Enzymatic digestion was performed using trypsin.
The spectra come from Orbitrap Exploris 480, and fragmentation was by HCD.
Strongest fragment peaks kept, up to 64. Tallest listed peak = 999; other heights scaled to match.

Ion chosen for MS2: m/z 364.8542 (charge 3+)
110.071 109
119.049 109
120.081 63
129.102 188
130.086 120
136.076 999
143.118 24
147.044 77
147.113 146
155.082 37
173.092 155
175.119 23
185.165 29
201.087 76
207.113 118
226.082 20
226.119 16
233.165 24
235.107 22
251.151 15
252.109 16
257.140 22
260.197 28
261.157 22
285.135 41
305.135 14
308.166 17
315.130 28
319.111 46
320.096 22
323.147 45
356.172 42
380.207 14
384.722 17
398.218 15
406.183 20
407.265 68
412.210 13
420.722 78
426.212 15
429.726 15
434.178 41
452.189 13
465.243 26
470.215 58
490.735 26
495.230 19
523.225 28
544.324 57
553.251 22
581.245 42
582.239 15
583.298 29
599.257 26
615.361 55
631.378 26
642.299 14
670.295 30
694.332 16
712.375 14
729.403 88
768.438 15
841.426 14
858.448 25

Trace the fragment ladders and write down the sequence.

The neutral mass of the precursor (m/z 364.8542, 3+) is 1091.541 Da.

y series | from C-terminus | start H2O + H+ (19.018):
y1 147.113: +128.095 = K
y2 260.197: +113.084 = L/I
y3 407.265: +147.068 = F
y4 544.324: +137.059 = H
y5 615.361: +71.037 = A
y6 729.403: +114.042 = N
y7 858.448: +129.045 = E
MH+ - last y ion: 234.10 = possibly A + Y, or F + S, or H + P (order not shown)

Sequence with mass gaps: (234.10 Da)ENAHFLK. Leu and Ile weigh the same, so both are written L.

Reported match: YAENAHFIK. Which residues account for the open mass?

Gap 234.10 -> YA (234.100)
Calculated mass 1091.540 Da; observed 1091.541 Da.

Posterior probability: 0.99
Assigned peaks: Imm-H 110.071, Imm-F 120.081, y1-H2O 129.102, y1-NH3 130.086, Imm-Y 136.076, y1 147.113, int AE-CO 173.092, int AE 201.087, a2 207.113, int FI-CO 233.165, b2 235.107, int HF-CO 257.140, y2 260.197, int FI 261.157, int HF 285.135, int AEN 315.130, int NAH 323.147, int AHF 356.172, int HFI 398.218, y3 407.265, y7-H2O 2+ 420.722, y7 2+ 429.726, int ENAH 452.189, y8 2+ 465.243, int NAHF 470.215, y4 544.324, y5 615.361, y6-NH3 712.375, y6 729.403, y7-NH3 841.426, y7 858.448